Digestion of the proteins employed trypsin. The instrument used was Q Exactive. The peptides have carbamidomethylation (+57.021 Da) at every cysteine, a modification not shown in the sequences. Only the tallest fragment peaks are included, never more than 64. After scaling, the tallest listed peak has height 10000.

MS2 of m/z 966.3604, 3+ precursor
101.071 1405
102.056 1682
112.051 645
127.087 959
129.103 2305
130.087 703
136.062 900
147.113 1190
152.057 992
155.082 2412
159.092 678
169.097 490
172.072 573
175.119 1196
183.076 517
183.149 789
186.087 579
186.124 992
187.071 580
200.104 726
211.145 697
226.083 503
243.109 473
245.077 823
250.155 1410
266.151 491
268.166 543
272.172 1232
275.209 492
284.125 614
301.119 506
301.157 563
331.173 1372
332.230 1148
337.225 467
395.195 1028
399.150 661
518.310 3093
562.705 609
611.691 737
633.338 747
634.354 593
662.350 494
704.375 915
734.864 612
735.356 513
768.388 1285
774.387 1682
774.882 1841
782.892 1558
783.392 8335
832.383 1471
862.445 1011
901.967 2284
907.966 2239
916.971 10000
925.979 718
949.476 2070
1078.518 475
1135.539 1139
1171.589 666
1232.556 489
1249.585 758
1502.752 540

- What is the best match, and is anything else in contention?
  - LPGEDS(ph)DS(ph)EDDEAQNGESSAADWGKK, probability 99%

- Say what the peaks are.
  101.071,Q immonium
102.056,E immonium
129.103,y1-H2O
130.087,y1-NH3
147.113,y1
159.092,W immonium
183.149,a2
211.145,b2
250.155,b3-H2O
268.166,b3
275.209,y2
284.125,int(PGE)
332.230,y3
399.150,int(PGED)
518.310,y4
633.338,y5
704.375,y6
862.445,y8
949.476,y9
1078.518,y10
1135.539,y11
1232.556,y12-NH3
1249.585,y12